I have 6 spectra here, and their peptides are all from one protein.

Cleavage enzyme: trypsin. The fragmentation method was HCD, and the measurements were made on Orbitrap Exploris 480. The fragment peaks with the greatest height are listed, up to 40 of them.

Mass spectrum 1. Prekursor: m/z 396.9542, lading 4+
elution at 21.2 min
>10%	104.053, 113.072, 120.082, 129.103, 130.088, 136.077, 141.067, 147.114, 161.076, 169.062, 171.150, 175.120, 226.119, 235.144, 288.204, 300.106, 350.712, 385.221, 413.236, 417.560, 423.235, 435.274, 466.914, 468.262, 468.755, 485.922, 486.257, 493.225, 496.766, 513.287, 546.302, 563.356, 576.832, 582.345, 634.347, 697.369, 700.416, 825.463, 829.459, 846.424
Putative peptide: EGMDKAQKDFFLR
Reliability: confident, 99%
Alternatives: none
Interpreted peaks: Imm-M 104.053; Imm-F 120.082; b2-H2O 169.062; y1 175.120; y2 288.204; b3-H2O 300.106; y6++ 413.236; y10+++ 423.235; y3 435.274; y11+++ 466.914; y7-H2O++ 468.262; y7-NH3++ 468.755; y12+++ 485.922; y12+++ 13C 486.257; b9-H2O++ 493.225; y9++ 576.832; y4 582.345; y10++ 634.347; y5 697.369; y6 825.463

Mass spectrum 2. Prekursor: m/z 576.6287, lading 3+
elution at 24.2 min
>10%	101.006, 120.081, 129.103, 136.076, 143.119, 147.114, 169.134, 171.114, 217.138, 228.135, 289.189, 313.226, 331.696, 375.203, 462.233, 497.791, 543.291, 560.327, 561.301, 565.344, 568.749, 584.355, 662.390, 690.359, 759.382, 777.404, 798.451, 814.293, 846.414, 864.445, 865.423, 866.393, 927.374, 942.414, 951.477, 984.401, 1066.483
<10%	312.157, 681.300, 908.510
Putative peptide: ARVTDFSSSDPYLAAK
Reliability: confident, 99%
Alternatives: none
Interpreted peaks: Imm-F 120.081; y1-H2O 129.103; Imm-Y 136.076; y1 147.114; y3 289.189; y6++ 331.696; b5 543.291; y5 565.344; y6 662.390; b6 690.359; b7-H2O 759.382; b7 777.404; b8-H2O 846.414; y8 864.445; y9 951.477; b10 1066.483

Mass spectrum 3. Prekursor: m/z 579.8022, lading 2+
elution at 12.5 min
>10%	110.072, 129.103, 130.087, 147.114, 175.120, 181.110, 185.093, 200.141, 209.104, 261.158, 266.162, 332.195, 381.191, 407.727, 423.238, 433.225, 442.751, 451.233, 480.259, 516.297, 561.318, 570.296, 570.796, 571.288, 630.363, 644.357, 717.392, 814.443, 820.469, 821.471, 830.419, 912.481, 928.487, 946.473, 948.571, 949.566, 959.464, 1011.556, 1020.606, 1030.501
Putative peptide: KAEGEQPPFR
Reliability: confident, 99%
Alternatives: none
Interpreted peaks: y1 175.120; b2 200.141; y4 516.297; precursor-H2O++ 570.796; precursor-NH3++ 571.288; y5 644.357; y7 830.419; y8 959.464; y9 1030.501

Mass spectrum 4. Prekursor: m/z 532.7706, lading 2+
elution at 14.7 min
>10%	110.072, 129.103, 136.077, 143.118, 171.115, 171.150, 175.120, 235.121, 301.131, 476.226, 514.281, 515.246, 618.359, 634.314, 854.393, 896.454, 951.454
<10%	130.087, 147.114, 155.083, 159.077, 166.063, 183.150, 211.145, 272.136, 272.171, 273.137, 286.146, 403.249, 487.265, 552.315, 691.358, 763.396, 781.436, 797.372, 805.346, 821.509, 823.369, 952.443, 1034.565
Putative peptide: LPGYTEQEK
Reliability: confident, 99%
Alternatives: none
Interpreted peaks: y1-H2O 129.103; y1-NH3 130.087; Imm-Y 136.077; y1 147.114; int PG 155.083; a2 183.150; b2 211.145; y8++ 476.226; y4-H2O 515.246; y5 634.314; y6 797.372; y7 854.393; y8 951.454

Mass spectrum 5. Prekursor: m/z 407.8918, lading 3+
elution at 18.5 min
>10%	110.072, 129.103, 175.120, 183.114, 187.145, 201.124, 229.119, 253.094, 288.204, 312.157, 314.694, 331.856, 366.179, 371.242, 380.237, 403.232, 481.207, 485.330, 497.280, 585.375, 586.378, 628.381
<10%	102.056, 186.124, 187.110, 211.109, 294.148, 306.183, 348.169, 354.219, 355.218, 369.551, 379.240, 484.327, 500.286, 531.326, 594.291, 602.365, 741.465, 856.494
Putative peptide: DIHDIPKDLR
Reliability: confident, 99%
Alternatives: none
Interpreted peaks: Imm-H 110.072; y1 175.120; a2 201.124; b2-H2O 211.109; b2 229.119; int HD 253.094; y2 288.204; y5-NH3++ 306.183; y5++ 314.694; y8+++ 331.856; b3-H2O 348.169; b3 366.179; y9+++ 369.551; y3 403.232; b4 481.207; y8++ 497.280; y4 531.326; b5 594.291; y5 628.381; y6 741.465; y7 856.494

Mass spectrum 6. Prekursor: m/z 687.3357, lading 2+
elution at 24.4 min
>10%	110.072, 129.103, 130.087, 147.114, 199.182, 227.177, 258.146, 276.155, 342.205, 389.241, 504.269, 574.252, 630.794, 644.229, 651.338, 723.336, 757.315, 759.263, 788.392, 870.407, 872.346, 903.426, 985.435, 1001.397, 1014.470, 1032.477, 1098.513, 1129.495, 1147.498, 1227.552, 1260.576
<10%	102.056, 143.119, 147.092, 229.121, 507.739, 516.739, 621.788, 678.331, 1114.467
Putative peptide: ILDEDHFDLEK
Reliability: confident, 99%
Alternatives: none
Interpreted peaks: Imm-E 102.056; Imm-H 110.072; y1-H2O 129.103; y1-NH3 130.087; y1 147.114; a2 199.182; b2 227.177; int LD 229.121; y2-H2O 258.146; y2 276.155; b3 342.205; y3 389.241; y4 504.269; y8++ 516.739; y9++ 574.252; y10-H2O++ 621.788; y10++ 630.794; y5 651.338; precursor-H2O++ 678.331; b6 723.336; y6 788.392; b7 870.407; y7 903.426; b8 985.435; y8 1032.477; b9 1098.513; y9-H2O 1129.495; y9 1147.498; b10 1227.552; y10 1260.576

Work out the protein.
Lon protease (lon, A0A4P6HPL7, Solidesulfovibrio carbinolicus).

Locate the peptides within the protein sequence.
ARVTDFSSSDPYLAAK (126-141), EGMDKAQKDFFLR (249-261), ILDEDHFDLEK (349-359), LPGYTEQEK (521-529), KAEGEQPPFR (590-599), DIHDIPKDLR (773-782).

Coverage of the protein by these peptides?
Coverage 9% (69/808 residues).